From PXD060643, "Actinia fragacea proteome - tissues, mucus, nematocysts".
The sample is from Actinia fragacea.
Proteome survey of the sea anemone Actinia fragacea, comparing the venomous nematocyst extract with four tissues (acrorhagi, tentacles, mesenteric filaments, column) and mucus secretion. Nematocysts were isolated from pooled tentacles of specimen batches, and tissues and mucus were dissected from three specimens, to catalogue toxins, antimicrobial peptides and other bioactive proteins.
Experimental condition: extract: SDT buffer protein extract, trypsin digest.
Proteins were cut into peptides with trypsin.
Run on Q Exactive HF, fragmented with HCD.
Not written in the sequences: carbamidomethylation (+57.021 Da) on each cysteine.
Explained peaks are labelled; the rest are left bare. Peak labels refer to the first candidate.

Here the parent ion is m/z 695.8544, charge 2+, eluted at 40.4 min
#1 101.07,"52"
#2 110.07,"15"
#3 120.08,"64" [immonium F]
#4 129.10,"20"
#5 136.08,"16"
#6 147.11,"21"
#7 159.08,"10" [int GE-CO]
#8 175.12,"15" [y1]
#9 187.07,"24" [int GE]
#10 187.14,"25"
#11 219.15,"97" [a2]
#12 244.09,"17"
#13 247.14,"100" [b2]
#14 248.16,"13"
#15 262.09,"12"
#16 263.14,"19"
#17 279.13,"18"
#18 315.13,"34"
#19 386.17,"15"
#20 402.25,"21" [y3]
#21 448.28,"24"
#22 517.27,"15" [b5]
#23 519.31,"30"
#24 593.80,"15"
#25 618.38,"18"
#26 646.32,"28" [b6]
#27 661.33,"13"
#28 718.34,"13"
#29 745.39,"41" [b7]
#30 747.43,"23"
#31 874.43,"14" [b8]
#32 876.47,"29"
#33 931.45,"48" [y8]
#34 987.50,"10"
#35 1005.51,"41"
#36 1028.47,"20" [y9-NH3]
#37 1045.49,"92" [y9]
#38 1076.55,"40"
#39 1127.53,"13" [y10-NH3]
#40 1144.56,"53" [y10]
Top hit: VFVNGEVEDNLR [99%]
Mods: none; Elemental formula: C60H95N17O21; Theoretical neutral mass: 1389.6888 Da; Mass error: +3.9 ppm; Explained intensity: 55%; Neutral mass: 1389.694 Da; Specificity: one end was not made by the enzyme; Residues whose order the peaks leave open: V1-F2, N10-L11